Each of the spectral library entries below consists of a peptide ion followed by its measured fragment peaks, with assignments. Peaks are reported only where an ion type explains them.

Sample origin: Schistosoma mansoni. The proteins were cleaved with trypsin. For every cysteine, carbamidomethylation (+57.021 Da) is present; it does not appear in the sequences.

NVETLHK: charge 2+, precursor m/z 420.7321
74.061 5 imm(T)
84.045 4 imm(E-H2O)
84.081 45 imm(K-NH3)
87.056 14 a1
102.055 10 imm(E)
110.072 39 imm(H)
129.102 20 y1-H2O
130.086 9 y1-NH3
147.113 14 y1
186.124 100 a2
214.119 10 b2
266.161 16 y2-H2O
284.172 22 y2
352.198 6 int(TLH)
397.256 6 y3
480.295 3 y4-H2O
481.241 15 int(ETLH)
498.304 18 y4
609.335 24 y5-H2O
627.346 41 y5
Reliability: very high, 99%

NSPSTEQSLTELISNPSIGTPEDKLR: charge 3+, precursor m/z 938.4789
201.123 2 int(SL)
202.082 10 b2
212.103 2 int(NP)
213.088 1 int(TE-H2O)
231.097 5 int(TE)
280.167 2 int(PSI-H2O)
298.176 1 int(PSI)
299.135 2 b3
344.182 4 int(LTE)
355.197 1 int(PSIG)
415.183 9 int(PSTE)
416.297 16 y3
431.216 1 int(SLTE)
469.206 1 b5-H2O
531.325 2 y4
543.242 9 int(PSTEQ)
606.834 1 y11 2+
630.276 2 int(PSTEQS)
757.419 31 y6
858.465 7 y7
915.489 69 y8
1028.578 18 y9
1115.603 13 y10
1195.641 3 y11-NH3
1212.658 100 y11
1326.698 17 y12
1413.732 63 y13
1526.804 4 y14
Reliability: very high, 99%